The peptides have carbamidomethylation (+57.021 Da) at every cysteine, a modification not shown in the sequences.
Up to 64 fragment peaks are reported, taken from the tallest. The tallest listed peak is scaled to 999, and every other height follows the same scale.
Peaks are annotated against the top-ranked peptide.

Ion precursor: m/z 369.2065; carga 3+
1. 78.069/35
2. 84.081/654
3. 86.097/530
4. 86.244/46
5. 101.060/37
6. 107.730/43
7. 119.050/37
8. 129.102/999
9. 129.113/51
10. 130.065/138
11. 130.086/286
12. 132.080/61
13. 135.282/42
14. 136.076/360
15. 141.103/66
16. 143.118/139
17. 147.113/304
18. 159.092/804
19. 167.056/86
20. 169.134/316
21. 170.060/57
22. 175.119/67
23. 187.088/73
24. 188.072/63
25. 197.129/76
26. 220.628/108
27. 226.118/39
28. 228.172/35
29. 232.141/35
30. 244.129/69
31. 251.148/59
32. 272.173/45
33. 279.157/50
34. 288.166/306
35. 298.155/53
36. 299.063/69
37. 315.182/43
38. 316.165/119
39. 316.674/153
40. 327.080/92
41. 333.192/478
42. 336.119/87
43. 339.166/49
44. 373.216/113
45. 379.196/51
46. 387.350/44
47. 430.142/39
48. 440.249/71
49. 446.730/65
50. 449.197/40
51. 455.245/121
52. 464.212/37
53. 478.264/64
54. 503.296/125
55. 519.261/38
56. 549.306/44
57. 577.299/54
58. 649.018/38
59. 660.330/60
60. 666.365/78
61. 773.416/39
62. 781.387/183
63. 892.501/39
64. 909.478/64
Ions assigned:
84.081: immonium K-NH3
86.097: immonium L/I
129.102: y1-H2O+
130.086: y1-NH3+
136.076: immonium Y
147.113: y1+
159.092: immonium W
169.134: a2+
197.129: b2+
220.628: b4++
228.172: internal VK
244.129: internal KD
315.182: y2-H2O+
316.165: y2-NH3+
333.192: y2+
336.119: internal DYG
440.249: b4+
446.730: y7-NH3++
455.245: y7++
464.212: internal KDYG
503.296: y4+
660.330: b6+
666.365: y5+
773.416: b7+
781.387: y6+
909.478: y7+
Possible sequences:
  PVKDYGIWK (confidence 0.99)
Mods: none; Chemical formula: C54H80N12O13; Calculated monoisotopic mass: 1104.5968 Da; Error: +0.8 ppm; Backbone bonds with an ion: 7 of 8; From protein: LTD domain-containing protein (ASPBRDRAFT_61553, A0A1L9V2F2); Residues: 2-10; Species: Aspergillus brasiliensis; Measured neutral mass: 1104.598 Da; Residues the ladder does not order: P1-V2

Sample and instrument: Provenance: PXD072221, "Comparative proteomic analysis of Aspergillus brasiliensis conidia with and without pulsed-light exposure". Organism of origin: Aspergillus brasiliensis CBS 101740. Conditions of this sample: strain: CBS 101740; material: conidia; treatment: pulsed light; dose: 1.24 J/cm2. Digestion: trypsin. Spectra from Q Exactive HF.